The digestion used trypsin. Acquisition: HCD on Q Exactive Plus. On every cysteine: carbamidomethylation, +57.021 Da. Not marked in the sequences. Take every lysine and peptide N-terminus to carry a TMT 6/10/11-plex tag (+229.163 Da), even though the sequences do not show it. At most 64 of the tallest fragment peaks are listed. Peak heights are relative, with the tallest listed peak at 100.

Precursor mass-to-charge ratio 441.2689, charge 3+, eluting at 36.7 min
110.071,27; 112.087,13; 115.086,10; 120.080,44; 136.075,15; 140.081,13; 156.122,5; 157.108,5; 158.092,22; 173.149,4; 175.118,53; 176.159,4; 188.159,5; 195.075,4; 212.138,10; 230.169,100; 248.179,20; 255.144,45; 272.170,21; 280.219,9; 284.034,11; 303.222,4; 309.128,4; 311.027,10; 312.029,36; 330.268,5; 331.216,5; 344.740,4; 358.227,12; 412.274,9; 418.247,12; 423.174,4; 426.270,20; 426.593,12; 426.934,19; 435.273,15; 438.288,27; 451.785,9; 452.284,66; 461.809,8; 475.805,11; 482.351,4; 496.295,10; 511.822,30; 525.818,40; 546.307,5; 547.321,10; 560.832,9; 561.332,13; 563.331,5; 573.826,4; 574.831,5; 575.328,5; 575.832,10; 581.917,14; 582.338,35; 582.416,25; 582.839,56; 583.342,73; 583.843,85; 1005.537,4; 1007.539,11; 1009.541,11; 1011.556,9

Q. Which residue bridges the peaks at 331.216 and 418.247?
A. Observed difference: 87.031. Matching residue: serine (S). Residue mass: 87.032.

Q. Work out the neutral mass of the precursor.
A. Neutral mass: 1320.785 Da; formula: (m/z − 1.00728) × 3.

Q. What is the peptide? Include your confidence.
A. {"TSQKFPR": "98%"}

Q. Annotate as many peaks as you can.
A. {"imm R-NH3": 112.087, "imm F": 120.080, "y1-H2O": 157.108, "y1-NH3": 158.092, "y1": 175.118, "tag ion": 230.169, "y2-NH3": 255.144, "y2": 272.170, "a1": 303.222, "b1": 331.216, "b2": 418.247, "b4 2+": 452.284, "y6 2+": 496.295, "b5 2+": 525.818, "b3": 546.307}

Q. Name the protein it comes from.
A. Mitotic deacetylase associated SANT domain protein (Mideas, E9Q2I4), residues 901 to 907.

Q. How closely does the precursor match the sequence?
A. Error in ppm: -5.4 (calculated m/z 441.2713).

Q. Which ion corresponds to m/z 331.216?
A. m/z 331.216 is labelled b1, which refers to the first residue (T), charge 1+.

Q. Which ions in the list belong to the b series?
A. b1, b2, b3, b4 and b5.